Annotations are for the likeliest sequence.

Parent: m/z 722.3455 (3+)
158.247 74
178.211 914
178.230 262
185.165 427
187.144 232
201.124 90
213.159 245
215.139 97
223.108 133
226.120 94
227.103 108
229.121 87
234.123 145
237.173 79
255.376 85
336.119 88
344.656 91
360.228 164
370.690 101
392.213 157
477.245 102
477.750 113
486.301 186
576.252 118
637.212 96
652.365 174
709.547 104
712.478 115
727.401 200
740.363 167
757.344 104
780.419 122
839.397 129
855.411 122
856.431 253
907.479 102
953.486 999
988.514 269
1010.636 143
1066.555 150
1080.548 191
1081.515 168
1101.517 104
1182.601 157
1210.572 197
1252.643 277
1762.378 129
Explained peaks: 185.17 [a2+] | 213.16 [b2+] | 336.12 [int(YGD)] | 477.25 [y6++] | 477.75 [y6++ isotope] | 727.40 [y4+] | 757.34 [y11-NH3++] | 839.40 [y5-NH3+] | 856.43 [y5+] | 953.49 [y6+] | 1066.56 [y7+] | 1252.64 [y9+]
Call: VISYGDDYADLPEYFK[+114.0429]R
ID confidence: high, 90%
Next best: none
Theoretical neutral mass: 2164.0113 Da
Bond coverage: 6 of 16
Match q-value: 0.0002
Organism: Homo sapiens
Precursor neutral mass: 2164.015 Da

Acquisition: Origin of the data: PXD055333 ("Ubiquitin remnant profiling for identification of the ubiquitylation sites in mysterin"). Taxon: Homo sapiens. Recorded for this sample: strain: HEK293T; material: cells; genotype: mysterin RZ finger mutant (H4509A) overexpression; extract: K-ε-GG ubiquitin remnant peptide enrichment. Digest: trypsin. Mass spectrometer Orbitrap Fusion Lumos, fragmentation HCD.